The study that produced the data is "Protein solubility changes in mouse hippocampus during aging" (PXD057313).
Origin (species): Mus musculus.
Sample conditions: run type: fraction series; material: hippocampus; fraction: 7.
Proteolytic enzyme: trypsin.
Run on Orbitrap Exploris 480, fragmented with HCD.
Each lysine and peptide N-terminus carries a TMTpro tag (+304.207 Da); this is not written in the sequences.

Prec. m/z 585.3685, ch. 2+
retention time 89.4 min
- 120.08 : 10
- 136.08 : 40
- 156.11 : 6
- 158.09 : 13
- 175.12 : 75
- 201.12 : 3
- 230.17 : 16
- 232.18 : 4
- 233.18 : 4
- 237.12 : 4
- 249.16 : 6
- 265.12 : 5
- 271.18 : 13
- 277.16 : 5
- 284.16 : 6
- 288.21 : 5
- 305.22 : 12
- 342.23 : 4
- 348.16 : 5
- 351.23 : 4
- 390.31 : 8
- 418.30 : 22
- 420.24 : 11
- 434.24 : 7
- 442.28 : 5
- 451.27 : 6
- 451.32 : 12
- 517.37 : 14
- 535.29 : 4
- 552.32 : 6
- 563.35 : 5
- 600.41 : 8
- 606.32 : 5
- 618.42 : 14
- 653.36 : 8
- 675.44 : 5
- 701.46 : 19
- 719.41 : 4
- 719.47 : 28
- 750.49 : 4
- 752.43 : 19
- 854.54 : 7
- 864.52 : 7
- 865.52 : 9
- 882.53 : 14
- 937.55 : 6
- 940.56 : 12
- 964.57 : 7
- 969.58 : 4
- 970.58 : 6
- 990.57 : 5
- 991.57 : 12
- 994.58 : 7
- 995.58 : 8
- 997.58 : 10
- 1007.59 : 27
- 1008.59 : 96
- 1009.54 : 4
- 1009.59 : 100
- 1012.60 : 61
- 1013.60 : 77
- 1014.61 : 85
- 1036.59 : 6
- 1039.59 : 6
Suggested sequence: IVTTYIR 99%
PTMs: only the fixed ones
Precursor mass error: +7.2 ppm
Backbone bonds with an ion: 6 of 6
Protein: Dynamin-2 (Dnm2, P39054)
Location: 459-465
Organism: Mus musculus
Measured neutral mass: 1168.722 Da
Residues whose order the peaks leave open: none
Fragment ions:
y1 175.12
Imm-Y 136.08
b4 719.47
b1 418.30
y6 752.43
b4-H2O 701.46
b5 882.53
b3 618.42
b2 517.37
y2-NH3 271.18
y1-NH3 158.09
tag ion 305.22
y5 653.36
b3-H2O 600.41
a1 390.31
y3-NH3 434.24
a5 854.54
b5-H2O 864.52
y3 451.27
y4 552.32
y2 288.21
y4-NH3 535.29